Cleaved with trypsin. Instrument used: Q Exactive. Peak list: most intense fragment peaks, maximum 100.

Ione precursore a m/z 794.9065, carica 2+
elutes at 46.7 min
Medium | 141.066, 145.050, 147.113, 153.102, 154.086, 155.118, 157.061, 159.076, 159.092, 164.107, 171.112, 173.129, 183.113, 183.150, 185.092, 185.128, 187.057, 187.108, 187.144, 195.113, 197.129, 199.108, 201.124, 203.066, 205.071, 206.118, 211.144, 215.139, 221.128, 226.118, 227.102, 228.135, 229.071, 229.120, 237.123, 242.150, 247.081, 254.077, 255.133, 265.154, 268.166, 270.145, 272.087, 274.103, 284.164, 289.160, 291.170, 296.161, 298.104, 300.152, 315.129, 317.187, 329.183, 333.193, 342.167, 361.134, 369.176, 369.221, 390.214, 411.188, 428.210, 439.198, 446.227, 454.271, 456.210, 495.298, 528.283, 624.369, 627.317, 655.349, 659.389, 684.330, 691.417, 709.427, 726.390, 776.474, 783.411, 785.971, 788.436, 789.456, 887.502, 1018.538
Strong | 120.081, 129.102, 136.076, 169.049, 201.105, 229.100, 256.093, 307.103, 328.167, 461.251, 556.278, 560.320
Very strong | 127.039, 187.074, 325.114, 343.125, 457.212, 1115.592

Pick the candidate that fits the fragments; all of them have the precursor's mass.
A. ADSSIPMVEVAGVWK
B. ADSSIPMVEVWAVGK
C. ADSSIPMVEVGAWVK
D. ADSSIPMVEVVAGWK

Choice D, ADSSIPMVEVVAGWK. Matched b and y ions by option: 11 for A, 10 for B, 10 for C and 13 for D.

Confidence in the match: 99%
Ion assignments: 343.125 [b4-H2O], 1115.592 [y10], 187.074 [b2], 457.212 [PMVE internal], 556.278 [PMVEV internal], 461.251 [y4], 560.320 [y5], 328.167 [PMV internal], 256.093 [b3-H2O], 129.102 [y1-H2O], 655.349 [PMVEVV internal], 659.389 [y6], 390.214 [y3], 159.076 [a2], 887.502 [y8], 274.103 [b3], 788.436 [y7], 159.092 [immonium W], 361.134 [b4], 456.210 [b5-H2O], 1018.538 [y9], 333.193 [y2], 147.113 [y1], 228.135 [VAG internal]